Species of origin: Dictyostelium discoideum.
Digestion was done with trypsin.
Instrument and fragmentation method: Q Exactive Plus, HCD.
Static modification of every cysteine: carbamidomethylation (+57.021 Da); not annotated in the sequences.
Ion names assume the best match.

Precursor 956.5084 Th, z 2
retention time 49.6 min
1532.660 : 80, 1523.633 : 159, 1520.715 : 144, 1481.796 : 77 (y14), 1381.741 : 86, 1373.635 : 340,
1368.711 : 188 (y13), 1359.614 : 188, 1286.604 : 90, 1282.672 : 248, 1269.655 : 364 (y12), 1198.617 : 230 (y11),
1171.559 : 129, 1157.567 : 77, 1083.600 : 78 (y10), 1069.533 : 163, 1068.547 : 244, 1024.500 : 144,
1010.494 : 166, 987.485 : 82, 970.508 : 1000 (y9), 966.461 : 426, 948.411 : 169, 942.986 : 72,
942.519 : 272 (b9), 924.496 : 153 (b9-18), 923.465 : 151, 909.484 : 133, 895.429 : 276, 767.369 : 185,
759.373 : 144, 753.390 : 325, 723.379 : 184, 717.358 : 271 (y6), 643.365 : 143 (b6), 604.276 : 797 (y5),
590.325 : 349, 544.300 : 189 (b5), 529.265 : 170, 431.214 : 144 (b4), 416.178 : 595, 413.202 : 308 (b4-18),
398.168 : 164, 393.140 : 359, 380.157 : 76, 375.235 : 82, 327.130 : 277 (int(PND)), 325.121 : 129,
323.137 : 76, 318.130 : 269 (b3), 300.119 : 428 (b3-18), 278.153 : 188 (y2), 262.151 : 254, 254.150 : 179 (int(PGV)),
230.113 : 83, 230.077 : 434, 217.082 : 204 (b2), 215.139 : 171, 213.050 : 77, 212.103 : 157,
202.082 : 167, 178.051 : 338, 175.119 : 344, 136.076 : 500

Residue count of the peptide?
18 residues long.

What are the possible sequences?
SETILVADLPGVLPNDMK (confident)